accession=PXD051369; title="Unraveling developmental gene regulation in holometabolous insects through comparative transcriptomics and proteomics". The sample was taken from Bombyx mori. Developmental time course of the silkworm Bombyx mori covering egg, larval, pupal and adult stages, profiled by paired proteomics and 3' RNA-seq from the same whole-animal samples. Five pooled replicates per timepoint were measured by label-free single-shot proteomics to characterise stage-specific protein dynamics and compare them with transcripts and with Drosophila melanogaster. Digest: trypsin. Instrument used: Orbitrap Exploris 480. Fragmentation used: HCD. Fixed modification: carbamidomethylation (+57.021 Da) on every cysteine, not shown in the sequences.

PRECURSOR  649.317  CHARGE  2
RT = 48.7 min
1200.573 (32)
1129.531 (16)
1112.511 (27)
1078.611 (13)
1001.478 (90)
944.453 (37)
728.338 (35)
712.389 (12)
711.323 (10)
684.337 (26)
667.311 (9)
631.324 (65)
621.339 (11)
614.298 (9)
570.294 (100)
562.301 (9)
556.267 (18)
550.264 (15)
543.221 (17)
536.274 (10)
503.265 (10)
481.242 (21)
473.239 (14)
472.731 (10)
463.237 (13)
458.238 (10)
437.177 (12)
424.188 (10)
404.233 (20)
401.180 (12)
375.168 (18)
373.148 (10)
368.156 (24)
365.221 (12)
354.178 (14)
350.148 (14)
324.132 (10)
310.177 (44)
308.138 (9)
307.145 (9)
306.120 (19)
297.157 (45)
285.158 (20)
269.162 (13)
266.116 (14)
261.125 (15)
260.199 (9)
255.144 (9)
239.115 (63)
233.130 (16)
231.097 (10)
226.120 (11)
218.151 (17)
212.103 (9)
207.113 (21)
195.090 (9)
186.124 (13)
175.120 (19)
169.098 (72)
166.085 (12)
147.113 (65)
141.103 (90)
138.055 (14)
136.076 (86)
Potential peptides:
* PAQGPYNPYYK | 0.99
Mods: none | Chemical formula: C62H84N14O17 | Calculated mass: 1296.6139 Da | Intensity explained: 59% | Cleavages seen: 9 of 10 | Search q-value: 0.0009 | Source protein: Uncharacterized protein (101738895, A0A8R2APU8) | Species: Bombyx mori | Observed mass: 1296.619 Da
Fragment ions: 570.294 y4 | 1001.478 y8 | 141.103 a2 | 136.076 Imm-Y | 169.098 b2 | 147.113 y1 | 297.157 b3 | 310.177 y2 | 944.453 y7 | 728.338 b7 | 1200.573 y10 | 1112.511 y9-17 | 684.337 y5 | 375.168 int(PYN) | 233.130 int(PY-28) | 1129.531 y9 | 261.125 int(PY) | 354.178 b4 | 473.239 y3 | 269.162 a3 | 424.188 int(PYY) | 472.731 y7^2+ | 212.103 int(NP) | 614.298 b6 | 667.311 y5-17